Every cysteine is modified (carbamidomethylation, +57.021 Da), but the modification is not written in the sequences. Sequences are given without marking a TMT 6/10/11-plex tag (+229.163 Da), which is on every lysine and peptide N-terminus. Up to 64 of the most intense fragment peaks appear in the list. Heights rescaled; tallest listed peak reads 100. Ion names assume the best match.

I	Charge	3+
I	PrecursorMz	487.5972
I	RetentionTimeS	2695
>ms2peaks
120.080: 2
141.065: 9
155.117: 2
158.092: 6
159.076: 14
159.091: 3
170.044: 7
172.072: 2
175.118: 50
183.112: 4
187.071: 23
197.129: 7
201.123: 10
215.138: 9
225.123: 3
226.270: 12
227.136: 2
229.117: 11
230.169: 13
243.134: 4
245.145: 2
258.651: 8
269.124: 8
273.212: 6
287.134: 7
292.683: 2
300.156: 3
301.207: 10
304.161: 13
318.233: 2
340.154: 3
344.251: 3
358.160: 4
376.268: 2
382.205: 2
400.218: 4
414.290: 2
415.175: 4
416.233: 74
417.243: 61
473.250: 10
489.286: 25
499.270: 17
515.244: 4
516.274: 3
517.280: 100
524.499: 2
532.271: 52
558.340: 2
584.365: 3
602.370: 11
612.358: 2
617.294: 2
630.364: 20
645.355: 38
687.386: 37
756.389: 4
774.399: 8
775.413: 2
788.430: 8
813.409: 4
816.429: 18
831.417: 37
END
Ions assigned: 158.09 = y1-NH3, 159.08 = GE-CO internal, 175.12 = y1, 187.07 = GE internal, 197.13 = TL-H2O internal, 201.12 = LD-CO internal, 215.14 = TL internal, 225.12 = EL-H2O internal, 229.12 = LD internal, 230.17 = whole tag, 243.13 = EL internal, 273.21 = a1, 287.13 = y2-NH3, 300.16 = LGE internal, 301.21 = b1, 304.16 = y2, 358.16 = ELD internal, 400.22 = y3-NH3, 416.23 = b2, 417.24 = y3, 489.29 = a3, 499.27 = b3-H2O, 515.24 = y4-NH3, 517.28 = b3, 532.27 = y4, 602.37 = a4, 612.36 = b4-H2O, 630.36 = b4, 645.36 = y5, 687.39 = b5, 756.39 = y6-H2O, 774.40 = y6, 788.43 = a6, 813.41 = y7-H2O, 816.43 = b6, 831.42 = y7
Possible identities:
#1 ADTLGELDLER, 99%
Modifications: only the fixed ones | Formula: C59[13C]4H106N15[15N]O23 | Order taken from the database: none

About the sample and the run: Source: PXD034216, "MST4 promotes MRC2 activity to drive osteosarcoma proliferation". organism=Homo sapiens. Recorded for this sample: strain: SaOS-2; material: osteosarcoma cells; tmt mix: MST4 overexpression and empty vector control, three replicates each. The digesting enzyme was trypsin. Mass spectrometer Orbitrap Fusion, fragmentation HCD.